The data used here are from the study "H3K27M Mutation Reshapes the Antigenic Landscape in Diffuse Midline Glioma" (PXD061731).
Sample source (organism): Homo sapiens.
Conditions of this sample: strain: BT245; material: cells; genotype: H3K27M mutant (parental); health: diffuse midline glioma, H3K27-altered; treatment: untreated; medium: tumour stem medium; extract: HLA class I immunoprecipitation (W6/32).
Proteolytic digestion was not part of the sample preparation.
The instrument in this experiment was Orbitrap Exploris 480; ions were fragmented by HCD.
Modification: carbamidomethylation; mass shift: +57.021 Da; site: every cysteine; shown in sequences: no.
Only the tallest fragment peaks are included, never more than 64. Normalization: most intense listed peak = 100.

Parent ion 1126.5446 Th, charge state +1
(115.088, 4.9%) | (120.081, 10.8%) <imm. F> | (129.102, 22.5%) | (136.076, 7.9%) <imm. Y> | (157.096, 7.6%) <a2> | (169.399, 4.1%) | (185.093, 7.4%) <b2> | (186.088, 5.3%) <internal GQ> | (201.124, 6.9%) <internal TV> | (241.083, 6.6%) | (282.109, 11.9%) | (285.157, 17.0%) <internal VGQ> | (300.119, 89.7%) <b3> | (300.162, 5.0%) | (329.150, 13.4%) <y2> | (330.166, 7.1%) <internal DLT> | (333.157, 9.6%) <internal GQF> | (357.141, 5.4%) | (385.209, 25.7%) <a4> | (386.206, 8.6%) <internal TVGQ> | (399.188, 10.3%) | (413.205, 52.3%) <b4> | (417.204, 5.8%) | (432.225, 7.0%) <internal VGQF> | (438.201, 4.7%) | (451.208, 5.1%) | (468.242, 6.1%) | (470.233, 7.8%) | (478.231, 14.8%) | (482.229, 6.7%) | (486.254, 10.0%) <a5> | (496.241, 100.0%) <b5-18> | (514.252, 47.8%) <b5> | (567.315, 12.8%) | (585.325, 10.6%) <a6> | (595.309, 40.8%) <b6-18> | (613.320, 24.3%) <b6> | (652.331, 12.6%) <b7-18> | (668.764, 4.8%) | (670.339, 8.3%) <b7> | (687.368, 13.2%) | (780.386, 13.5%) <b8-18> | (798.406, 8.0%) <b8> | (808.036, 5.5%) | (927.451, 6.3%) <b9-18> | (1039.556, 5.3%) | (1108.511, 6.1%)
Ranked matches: {"PSDLTVGQFY": "very high, 99%"}
Chemical formula: C52H75N11O17 | Error: +2.7 ppm | Bond coverage: 7 of 9 | Measured neutral mass: 1125.537 Da | Order not fixed by the main ion series: P1-S2, F9-Y10